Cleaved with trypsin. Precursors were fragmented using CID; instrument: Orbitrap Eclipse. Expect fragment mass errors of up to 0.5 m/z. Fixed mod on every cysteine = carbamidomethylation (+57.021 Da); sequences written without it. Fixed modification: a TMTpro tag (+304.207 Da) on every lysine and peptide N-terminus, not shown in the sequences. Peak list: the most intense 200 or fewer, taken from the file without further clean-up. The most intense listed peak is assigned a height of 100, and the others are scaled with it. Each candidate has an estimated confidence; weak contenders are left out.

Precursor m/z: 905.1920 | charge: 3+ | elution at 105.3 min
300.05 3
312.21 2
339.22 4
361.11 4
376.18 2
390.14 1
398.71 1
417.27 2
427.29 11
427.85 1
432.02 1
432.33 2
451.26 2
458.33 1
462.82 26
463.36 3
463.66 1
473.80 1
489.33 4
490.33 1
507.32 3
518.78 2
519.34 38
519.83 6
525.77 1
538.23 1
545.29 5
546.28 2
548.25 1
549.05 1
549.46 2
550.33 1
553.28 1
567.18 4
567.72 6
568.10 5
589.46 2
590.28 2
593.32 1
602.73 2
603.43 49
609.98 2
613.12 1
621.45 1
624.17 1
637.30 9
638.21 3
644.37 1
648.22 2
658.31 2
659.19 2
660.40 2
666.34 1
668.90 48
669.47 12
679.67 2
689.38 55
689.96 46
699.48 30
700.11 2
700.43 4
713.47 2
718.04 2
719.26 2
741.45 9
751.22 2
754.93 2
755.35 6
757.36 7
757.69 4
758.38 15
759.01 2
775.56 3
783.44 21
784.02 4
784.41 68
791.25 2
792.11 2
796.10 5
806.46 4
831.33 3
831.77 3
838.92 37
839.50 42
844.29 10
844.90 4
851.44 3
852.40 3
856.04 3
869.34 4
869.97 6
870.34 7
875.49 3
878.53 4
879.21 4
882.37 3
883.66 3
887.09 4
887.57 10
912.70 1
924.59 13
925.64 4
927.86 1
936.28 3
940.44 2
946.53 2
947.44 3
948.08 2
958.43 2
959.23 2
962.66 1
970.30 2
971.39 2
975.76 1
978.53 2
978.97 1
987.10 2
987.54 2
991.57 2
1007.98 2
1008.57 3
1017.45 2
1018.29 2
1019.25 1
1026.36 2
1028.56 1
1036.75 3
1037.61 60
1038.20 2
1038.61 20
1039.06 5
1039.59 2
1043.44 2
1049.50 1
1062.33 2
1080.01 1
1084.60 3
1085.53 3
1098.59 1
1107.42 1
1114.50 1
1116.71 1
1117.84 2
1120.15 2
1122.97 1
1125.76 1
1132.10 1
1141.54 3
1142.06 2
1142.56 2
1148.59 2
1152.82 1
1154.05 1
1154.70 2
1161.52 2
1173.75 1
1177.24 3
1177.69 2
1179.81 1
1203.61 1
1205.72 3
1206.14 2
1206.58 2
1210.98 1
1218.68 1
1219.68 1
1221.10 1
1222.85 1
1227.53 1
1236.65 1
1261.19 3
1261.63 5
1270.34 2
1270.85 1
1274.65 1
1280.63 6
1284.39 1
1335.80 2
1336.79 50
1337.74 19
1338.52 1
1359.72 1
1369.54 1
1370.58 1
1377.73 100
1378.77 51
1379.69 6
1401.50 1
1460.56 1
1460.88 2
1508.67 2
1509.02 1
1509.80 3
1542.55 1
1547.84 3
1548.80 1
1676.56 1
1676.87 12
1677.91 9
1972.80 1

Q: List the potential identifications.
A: ALPLPGALPAMPPVDEVPVLASVR
Estimated probability: 99%

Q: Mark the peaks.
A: y3 at 361.11, b6^2 at 427.29, y4 at 432.33, b7^2 at 462.82, b2 at 489.33, b2 iso1 at 490.33, b8^2 at 519.34, y5 at 545.29, y5 iso1 at 546.28, b10^2 at 603.43, b11^2 at 668.90, y13^2 at 689.38, b4 at 699.48, y7 at 741.45, y14^2 at 754.93, b14-H2O^2 at 806.46, y16^2 at 838.92, b7 at 924.59, b7 iso1 at 925.64, b17^2 at 987.10, b8 at 1037.61, y10 at 1084.60, b21^2 at 1177.24, b10 at 1205.72, b23-H2O^2 at 1261.19, y12 at 1280.63, b11 at 1336.79, b11 iso1 at 1337.74, y13 at 1377.73, y13 iso1 at 1378.77, y16 at 1676.87, y16 iso1 at 1677.91

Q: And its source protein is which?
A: Universal stress protein family (KY5_0123c, A0A291Q0F1), residues 46 to 69.

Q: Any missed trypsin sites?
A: Count: 0.

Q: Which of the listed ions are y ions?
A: y3, y4, y5, y7, y10, y12, y13, y14 and y16.